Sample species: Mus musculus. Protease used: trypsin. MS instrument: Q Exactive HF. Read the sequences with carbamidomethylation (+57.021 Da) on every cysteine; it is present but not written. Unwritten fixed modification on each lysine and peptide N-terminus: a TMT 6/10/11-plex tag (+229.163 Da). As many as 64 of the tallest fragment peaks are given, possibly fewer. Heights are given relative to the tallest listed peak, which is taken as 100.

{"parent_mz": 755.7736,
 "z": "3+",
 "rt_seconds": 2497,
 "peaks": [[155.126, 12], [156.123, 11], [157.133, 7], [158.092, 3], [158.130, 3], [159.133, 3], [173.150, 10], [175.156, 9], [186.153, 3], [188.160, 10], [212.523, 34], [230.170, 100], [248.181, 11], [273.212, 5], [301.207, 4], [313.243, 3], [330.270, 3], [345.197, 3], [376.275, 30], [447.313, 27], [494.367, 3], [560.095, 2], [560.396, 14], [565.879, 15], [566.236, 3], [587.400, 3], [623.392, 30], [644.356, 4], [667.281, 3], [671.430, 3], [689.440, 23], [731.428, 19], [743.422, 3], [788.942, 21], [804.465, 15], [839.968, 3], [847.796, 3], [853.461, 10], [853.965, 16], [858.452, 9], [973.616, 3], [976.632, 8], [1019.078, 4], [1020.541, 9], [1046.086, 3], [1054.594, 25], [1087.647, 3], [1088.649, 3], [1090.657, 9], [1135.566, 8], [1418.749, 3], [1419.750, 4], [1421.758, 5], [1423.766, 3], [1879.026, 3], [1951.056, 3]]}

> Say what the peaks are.
230.170: tag ion, 376.275: y1, 623.392: b5++, 447.313: y2, 689.440: y4, 788.942: b8++, 731.428: b7++, 853.965: b9++ isotope, 804.465: y5, 565.879: b4++, 560.396: y3, 853.461: b9++, 1020.541: y7, 1135.566: y8, 273.212: a1, 301.207: b1, 671.430: y4-H2O

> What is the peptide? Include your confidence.
AKKDDTDDEIAK (0.99)

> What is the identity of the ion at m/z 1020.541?
The peak at m/z 1020.541 comes from y7, that is, the last 7 residues (TDDEIAK), charge 1+.

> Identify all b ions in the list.
b1, b4, b5, b7, b8 and b9.

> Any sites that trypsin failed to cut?
Number missed: 2, directly after K2 and K3.